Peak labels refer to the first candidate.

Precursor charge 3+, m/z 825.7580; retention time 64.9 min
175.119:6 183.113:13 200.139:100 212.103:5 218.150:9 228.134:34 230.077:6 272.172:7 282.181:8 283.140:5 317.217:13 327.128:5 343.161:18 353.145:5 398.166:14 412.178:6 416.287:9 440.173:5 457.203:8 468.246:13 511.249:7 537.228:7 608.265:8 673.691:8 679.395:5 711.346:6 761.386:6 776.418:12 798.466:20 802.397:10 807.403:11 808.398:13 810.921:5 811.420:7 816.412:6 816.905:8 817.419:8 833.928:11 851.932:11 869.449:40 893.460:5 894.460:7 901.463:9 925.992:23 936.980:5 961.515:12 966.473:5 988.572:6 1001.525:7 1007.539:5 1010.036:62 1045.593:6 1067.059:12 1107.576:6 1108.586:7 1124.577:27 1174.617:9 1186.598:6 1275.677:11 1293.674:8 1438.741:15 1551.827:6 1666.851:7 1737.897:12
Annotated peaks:
- y2 +AK, 218.150
- y3 +V, 317.217
- y4 +V, 416.287
- y9, 1045.593
- y11 +TE, 1275.677
- y12 +Y, 1438.741
- y13 +I, 1551.827
- y13²⁺, 776.418
- y14 +D, 1666.851
- y14²⁺, 833.928
- y15 +A, 1737.897
- y15²⁺, 869.449
- y16²⁺ +I, 925.992
- y17²⁺ +A, 961.515
- y18²⁺ +P, 1010.036
- y19²⁺ +N, 1067.059
- y20²⁺ +D, 1124.577
- b2 +NI, 228.134
- b3 +D, 343.161
- b4 +N, 457.203
- y18-NH3²⁺, 1001.525
- b4-NH3, 440.173
- b5-NH3, 537.228
- b6-NH3, 608.265
- a2, 200.139
- NP internal, 212.103
- DN internal, 230.077
- PAI internal, 282.181
- NPA internal, 283.140
- DNP internal, 327.128
- DNPA internal, 398.166
- PAIAD internal, 468.246
Best hit: NIDNPAIADIYTEHAH[Carbamidomethyl]QVVVAK, probability 30%; alternatively NIDNPAIADIYTEH[Carbamidomethyl]AHQVVVAK, probability 30%; alternatively NIDNPAIADIYTE[Carbamidomethyl]HAHQVVVAK, probability 15%
Neutral mass: 2474.252 Da

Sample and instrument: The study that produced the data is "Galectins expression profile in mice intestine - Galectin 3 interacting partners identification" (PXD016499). Organism: Mus musculus. Sample details: strain: C57BL/6; material: jejunum enterocytes. Cleavage enzyme: trypsin. Fragmentation = HCD.